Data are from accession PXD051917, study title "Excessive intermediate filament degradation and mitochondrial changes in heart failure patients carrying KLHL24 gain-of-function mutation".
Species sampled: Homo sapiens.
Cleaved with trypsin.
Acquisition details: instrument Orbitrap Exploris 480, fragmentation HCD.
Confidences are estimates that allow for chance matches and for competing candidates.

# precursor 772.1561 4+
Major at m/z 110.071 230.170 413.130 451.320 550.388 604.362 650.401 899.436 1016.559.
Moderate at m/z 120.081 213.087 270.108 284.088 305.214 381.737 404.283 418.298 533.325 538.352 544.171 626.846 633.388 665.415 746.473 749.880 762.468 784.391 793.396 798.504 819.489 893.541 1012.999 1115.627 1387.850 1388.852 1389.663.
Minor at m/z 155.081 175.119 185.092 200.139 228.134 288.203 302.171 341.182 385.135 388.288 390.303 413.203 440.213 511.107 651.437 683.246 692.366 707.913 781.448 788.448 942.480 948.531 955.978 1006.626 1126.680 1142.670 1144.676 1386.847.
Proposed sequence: (tmtpro)-VEAPSLDVHMDSPDINIEGPDVK(tmtpro), very high
Modified residues: a TMTpro tag on the N-terminus and a TMTpro tag on K23
Monoisotopic mass: 3084.5935 Da
Precursor mass error: +0.6 ppm
Explained intensity: 61%
Bond coverage: 19 of 22
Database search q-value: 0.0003
Taxon: Homo sapiens
Precursor neutral mass: 3084.595 Da
Order taken from the database: P4-S5, L6-D7, P13-D14
Matched peaks:
110.071  H immonium
155.081  int(GP)
185.092  int(PS)
200.139  int(IN-CO)
213.087  int(PD)
228.134  int(IN)
270.108  int(GPD)
305.214  cleaved tag
381.737  y4++
404.283  b1
413.203  int(PSLD)
440.213  int(PDIN)
451.320  y1
533.325  b2
550.388  y2
604.362  b3
626.846  b9++
665.415  y3
692.366  b10++
749.880  b11++
762.468  y4
784.391  b12-H2O++
788.448  b5
793.396  b12++
819.489  y5
899.436  b14++
948.531  y6
955.978  b15++
1012.999  b16++
1016.559  b7
1115.627  b8